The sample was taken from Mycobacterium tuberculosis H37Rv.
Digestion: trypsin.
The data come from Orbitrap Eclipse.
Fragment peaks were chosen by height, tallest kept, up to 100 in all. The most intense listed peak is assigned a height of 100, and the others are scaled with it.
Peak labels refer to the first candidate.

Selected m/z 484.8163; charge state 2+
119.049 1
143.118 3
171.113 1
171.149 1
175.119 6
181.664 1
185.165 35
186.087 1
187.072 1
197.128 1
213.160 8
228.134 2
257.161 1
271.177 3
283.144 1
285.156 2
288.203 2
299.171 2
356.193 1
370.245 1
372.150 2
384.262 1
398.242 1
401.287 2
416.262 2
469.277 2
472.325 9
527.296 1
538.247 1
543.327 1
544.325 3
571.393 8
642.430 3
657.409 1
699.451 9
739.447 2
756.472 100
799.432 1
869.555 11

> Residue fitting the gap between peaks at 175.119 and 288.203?
They sit 113.084 apart, and that matches leucine or isoleucine (L/I) (residue mass 113.084).

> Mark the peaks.
mz,ion
175.12,y_1
288.20,y_2
401.29,y_3
472.33,y_4
571.39,y_5
642.43,y_6
699.45,y_7
756.47,y_8
869.56,y_9
213.16,b_2
398.24,b_5
271.18,y_2-NH3
384.26,y_3-NH3
739.45,y_8-NH3
185.17,a_2
370.25,a_5
143.12,internal-LG-CO
171.11,internal-LG
186.09,internal-GGA
228.13,internal-LGG
285.16,internal-GGAV
299.17,internal-LGGA

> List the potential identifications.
{"VLGGAVALLR": "99%"}

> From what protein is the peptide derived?
Transcriptional regulator Rv0485 (Rv0485, P9WKV1), residues 340 to 349.

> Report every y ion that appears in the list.
y1, y2, y3, y4, y5, y6, y7, y8 and y9.

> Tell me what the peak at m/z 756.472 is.
m/z 756.472 is y_8: the last 8 residues (GGAVALLR), charge 1+.

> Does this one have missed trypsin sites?
No site was missed.